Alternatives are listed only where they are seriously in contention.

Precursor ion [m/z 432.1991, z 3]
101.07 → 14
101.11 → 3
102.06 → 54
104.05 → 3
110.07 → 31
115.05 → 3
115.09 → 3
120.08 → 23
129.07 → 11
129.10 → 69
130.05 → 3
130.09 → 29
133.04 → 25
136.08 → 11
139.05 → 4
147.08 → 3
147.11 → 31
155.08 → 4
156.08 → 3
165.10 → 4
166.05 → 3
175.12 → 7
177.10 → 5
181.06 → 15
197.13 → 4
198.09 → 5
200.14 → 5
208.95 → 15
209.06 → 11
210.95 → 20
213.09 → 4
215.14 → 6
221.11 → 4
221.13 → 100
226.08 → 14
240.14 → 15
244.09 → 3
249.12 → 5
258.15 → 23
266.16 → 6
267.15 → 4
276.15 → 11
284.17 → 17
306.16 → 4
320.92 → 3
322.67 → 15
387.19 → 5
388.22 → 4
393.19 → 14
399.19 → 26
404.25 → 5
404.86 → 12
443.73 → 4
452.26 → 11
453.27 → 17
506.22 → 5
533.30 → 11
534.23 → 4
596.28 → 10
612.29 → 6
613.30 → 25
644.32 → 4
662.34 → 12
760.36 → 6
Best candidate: ENM[Oxidation]ELEEKEK - almost certain, 99%
Molecular formula: C52H87N13O23S | Mass error: -0.3 ppm | Intensity explained: 36% | Cleavages seen: 7 of 9 | Order not shown by the fragments: E1-N2, M3-E4
Interpreted peaks: y1-H2O (129.10), a1 (102.06), y1 (147.11), y1-NH3 (130.09), y2-H2O (258.15), y5-H2O++ (322.67), b2-H2O (226.08), y5 (662.34), y2 (276.15), y4 (533.30), int EEK (387.19), y3 (404.25), y4++ (267.15), y6++ (388.22), y7-H2O++ (443.73), y5-H2O (644.32), b2 (244.09), imm. M (104.05), imm. K (101.11)

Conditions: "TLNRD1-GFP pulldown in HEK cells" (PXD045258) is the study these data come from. The biological material was derived from Homo sapiens. Sample details: strain: HEK293T; material: cell lysate; genotype: transient expression of GFP; treatment: GFP bait (control); medium: DMEM with 10% fetal bovine serum; extract: GFP-Trap pulldown. Cleavage enzyme: trypsin. Note that the data were acquired on Orbitrap Fusion Lumos with HCD fragmentation.